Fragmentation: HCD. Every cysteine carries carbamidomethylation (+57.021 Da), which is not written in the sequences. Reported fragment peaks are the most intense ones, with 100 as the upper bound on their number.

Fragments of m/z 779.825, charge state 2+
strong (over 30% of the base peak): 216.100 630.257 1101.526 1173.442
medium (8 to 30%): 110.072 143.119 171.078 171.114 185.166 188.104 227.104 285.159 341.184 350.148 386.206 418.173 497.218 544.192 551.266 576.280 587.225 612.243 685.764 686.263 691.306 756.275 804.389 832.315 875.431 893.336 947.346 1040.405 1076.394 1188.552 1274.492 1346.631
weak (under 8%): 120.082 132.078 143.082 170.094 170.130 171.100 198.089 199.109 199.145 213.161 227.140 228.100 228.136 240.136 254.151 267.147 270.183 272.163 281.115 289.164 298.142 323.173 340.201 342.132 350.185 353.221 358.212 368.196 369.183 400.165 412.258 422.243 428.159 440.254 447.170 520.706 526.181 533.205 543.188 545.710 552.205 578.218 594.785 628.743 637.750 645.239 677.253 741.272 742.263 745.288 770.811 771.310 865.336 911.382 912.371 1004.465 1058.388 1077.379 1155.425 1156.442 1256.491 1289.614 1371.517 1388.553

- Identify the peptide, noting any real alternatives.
  1) GLNTPEDSDPDHFD | 0.99

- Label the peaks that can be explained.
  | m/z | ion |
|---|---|
| 110.072 | H immonium |
| 120.082 | F immonium |
| 143.119 | a2 |
| 171.114 | b2 |
| 188.104 | int. NT-CO |
| 198.089 | int. NT-H2O |
| 199.109 | int. TP |
| 216.100 | int. NT |
| 227.104 | int. PE |
| 228.136 | int. LN |
| 267.147 | b3-H2O |
| 281.115 | y2 |
| 285.159 | b3 |
| 342.132 | int. PED |
| 350.148 | int. PDH |
| 358.212 | a4 |
| 368.196 | b4-H2O |
| 369.183 | b4-NH3 |
| 386.206 | b4 |
| 400.165 | y3-H2O |
| 418.173 | y3 |
| 497.218 | int. PDHF |
| 533.205 | y4 |
| 544.192 | int. PEDSD |
| 578.218 | y10-H2O^2 |
| 587.225 | y10^2 |
| 612.243 | y5-H2O |
| 628.743 | y11-H2O^2 |
| 630.257 | y5 |
| 637.750 | y11^2 |
| 685.764 | y12-H2O^2 |
| 686.263 | y12-NH3^2 |
| 745.288 | y6 |
| 770.811 | prec-H2O^2 |
| 771.310 | prec-NH3^2 |
| 832.315 | y7 |
| 911.382 | b9-H2O |
| 912.371 | b9-NH3 |
| 947.346 | y8 |
| 1058.388 | y9-H2O |
| 1076.394 | y9 |
| 1155.425 | y10-H2O |
| 1173.442 | y10 |
| 1256.491 | y11-H2O |
| 1274.492 | y11 |
| 1371.517 | y12-NH3 |

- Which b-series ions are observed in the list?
  b2, b3 and b4.

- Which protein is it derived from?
  A disintegrin and metalloproteinase with thrombospondin motifs 4 (ADAMTS4, O75173), residues 298 to 311.